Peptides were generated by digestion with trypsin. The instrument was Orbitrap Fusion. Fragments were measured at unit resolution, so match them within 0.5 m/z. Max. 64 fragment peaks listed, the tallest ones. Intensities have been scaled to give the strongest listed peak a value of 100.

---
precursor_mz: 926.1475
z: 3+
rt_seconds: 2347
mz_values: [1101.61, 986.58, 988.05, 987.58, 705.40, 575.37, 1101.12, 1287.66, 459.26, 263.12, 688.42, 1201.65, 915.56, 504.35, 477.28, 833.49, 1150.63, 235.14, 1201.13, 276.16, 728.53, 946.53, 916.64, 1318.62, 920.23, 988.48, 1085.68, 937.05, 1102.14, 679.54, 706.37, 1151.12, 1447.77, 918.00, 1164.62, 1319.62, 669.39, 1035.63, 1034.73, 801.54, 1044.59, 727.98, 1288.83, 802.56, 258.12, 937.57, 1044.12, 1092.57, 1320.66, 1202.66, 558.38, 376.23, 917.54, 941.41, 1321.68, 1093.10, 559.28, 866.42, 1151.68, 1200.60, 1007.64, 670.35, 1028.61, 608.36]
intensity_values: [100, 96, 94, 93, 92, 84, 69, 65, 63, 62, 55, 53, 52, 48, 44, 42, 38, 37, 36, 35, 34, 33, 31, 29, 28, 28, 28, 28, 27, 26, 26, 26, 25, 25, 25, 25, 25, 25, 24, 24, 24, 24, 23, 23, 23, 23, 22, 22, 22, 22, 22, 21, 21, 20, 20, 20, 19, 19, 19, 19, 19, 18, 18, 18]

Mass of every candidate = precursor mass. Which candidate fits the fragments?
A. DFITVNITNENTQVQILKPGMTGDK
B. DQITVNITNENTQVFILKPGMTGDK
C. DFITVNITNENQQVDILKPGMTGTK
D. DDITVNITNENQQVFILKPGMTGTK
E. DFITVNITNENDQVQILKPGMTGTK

Which one? A, DFITVNITNENTQVQILKPGMTGDK.

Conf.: confident, 99%
Annotated peaks: y7 = 705.40 | y20 2+ = 1101.12 | b4-H2O = 459.26 | b2 = 263.12 | b4 = 477.28 | y8 = 833.49 | y21 2+ = 1150.63 | a2 = 235.14 | y22 2+ = 1201.13 | y5 2+ = 276.16 | y9 = 946.53 | p-H2O 3+ = 920.23 | y17 2+ = 937.05 | y7 iso1 = 706.37 | y19 2+ = 1044.12 | b5-H2O = 558.38 | b3 = 376.23 | y6 = 608.36